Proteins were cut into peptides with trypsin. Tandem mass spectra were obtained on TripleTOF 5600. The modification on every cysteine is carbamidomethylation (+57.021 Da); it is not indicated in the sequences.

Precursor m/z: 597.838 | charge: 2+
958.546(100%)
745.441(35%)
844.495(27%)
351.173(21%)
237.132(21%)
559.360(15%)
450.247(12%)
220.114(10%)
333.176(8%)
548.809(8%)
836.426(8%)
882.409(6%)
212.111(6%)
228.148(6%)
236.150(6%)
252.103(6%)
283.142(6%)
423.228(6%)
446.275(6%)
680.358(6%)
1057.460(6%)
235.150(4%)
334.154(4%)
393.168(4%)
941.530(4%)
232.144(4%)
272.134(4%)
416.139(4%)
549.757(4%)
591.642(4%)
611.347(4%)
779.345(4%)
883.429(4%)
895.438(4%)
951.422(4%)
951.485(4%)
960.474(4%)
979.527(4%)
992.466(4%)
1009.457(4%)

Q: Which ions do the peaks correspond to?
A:
- 446.275: y4
- 559.360: y5
- 745.441: y6
- 844.495: y7
- 958.546: y8
- 237.132: b2
- 351.173: b3
- 450.247: b4
- 941.530: y8-NH3
- 334.154: b3-NH3

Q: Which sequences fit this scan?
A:
1) VHNVWIGLTR: 0.99

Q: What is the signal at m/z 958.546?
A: Ion: y8. m/z: 958.546. Corresponds to the last 8 residues (NVWIGLTR), charge 1+.